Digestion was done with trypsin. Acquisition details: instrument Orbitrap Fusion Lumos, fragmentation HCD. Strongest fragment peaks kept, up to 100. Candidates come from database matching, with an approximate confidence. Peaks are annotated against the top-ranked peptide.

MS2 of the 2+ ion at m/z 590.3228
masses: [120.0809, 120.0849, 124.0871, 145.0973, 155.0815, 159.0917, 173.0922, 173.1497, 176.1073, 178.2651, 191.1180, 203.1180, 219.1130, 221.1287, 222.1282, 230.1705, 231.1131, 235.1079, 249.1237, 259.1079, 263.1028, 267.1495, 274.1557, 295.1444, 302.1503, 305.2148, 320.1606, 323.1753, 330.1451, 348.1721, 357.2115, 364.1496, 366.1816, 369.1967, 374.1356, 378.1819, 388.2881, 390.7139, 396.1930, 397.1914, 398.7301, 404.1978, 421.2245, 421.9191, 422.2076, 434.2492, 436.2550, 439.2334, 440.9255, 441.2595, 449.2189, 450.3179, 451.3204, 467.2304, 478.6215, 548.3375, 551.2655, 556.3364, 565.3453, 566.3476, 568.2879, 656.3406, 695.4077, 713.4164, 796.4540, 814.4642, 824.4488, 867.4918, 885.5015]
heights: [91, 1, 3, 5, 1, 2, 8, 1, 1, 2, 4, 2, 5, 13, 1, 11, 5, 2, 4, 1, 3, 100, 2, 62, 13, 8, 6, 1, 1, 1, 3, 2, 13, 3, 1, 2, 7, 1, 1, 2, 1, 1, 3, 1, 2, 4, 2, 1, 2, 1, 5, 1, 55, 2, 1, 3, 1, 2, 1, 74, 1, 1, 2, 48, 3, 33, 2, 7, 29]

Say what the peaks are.
- 120.0809: immonium F
- 145.0973: AT-CO internal
- 155.0815: AT-H2O internal
- 173.0922: AT internal
- 191.1180: FA-CO internal
- 219.1130: FA internal
- 221.1287: TF-CO internal
- 231.1131: TF-H2O internal
- 235.1079: FD-CO internal
- 249.1237: TF internal
- 263.1028: FD internal
- 267.1495: a2
- 295.1444: b2
- 302.1503: FAT-H2O internal
- 305.2148: whole tag
- 320.1606: FAT internal
- 348.1721: b3-H2O
- 364.1496: TFD internal
- 366.1816: b3
- 398.7301: y4-H2O^2+
- 434.2492: y5-H2O^2+
- 439.2334: a4
- 449.2189: b4-H2O
- 451.3204: y1
- 467.2304: b4
- 548.3375: y2-H2O
- 566.3476: y2
- 695.4077: y3-H2O
- 713.4164: y3
- 796.4540: y4-H2O
- 814.4642: y4
- 867.4918: y5-H2O
- 885.5015: y5

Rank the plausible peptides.
FFATFDK[TMTpro]
P(correct): 98%